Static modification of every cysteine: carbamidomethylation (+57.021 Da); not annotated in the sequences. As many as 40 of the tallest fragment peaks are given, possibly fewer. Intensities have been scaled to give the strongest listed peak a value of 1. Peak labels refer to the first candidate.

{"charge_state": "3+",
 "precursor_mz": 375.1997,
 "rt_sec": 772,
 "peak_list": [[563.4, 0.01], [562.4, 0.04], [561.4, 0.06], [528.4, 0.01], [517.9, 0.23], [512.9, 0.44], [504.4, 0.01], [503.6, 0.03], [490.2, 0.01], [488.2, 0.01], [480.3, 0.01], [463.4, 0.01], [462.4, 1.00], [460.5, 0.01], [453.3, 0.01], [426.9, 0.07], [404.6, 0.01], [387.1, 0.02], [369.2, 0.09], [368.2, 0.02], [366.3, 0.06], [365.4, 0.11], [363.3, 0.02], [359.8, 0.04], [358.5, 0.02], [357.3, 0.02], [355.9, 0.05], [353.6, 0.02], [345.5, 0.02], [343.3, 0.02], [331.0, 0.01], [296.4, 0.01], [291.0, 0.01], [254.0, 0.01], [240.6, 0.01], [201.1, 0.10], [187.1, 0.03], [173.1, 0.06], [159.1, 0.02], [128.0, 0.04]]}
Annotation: 343.3 is y3+, 462.4 is y9++, 512.9 is y10++, 201.1 is b2+, 173.1 is a2+
Rank 1: VTADSGIHARP
Reliability: 0.99
Modified residues: none
Molecular formula: C47H78N16O16
Monoisotopic mass: 1122.5782 Da
Explained intensity: 58%
From protein: Phosphocarrier protein HPr (ptsH, P08877)
Residues: 8-18
Taxon: Bacillus subtilis
Observed mass: 1122.577 Da
Termini: one end was not made by the enzyme
Order taken from the database: A3-H8, A9-P11

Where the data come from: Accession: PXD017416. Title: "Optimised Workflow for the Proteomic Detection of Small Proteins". The biological source of the sample is Bacillus subtilis subsp. subtilis str. 168. Conditions of this sample: strain: 168 trp+; material: cells (intracellular proteins); extract: Lys-C digest; method: LTQ Orbitrap Elite, CID. For these spectra the fragmentation method was CID. Fragment masses are of low resolution, good to about 0.5 m/z.